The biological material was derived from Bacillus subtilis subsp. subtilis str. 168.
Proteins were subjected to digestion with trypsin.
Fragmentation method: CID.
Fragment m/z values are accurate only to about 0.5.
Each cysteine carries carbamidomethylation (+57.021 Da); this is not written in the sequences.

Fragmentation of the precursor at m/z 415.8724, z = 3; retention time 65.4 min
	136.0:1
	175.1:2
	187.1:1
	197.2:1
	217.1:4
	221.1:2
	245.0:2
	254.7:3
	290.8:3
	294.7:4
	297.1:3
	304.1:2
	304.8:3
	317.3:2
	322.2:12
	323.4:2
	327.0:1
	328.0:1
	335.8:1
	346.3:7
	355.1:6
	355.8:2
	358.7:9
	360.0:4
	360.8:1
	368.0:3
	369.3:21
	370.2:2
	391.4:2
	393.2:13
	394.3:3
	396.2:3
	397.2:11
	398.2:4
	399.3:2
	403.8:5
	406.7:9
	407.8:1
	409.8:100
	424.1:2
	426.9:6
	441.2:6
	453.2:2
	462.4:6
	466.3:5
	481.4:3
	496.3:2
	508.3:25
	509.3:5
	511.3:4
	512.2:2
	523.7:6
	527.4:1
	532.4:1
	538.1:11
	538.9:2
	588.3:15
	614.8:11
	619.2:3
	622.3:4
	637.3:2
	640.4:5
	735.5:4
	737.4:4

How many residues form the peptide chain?
Residues: 10.

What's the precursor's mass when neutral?
Result 1244.595 Da; calc: (m/z − 1.00728) × 3.

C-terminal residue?
Residue: arginine (R).

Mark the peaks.
297.1 → b3-H2O
396.2 → b4-H2O
397.2 → b4-NH3
398.2 → b4-NH3 iso1
409.8 → parent-H2O³⁺
441.2 → y3
466.3 → y7²⁺
511.3 → b5
512.2 → b5 iso1
523.7 → y8²⁺
588.3 → y4
735.5 → y5

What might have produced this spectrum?
QADVPFFHER
Match probability: 0.99

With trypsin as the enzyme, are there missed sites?
No, none.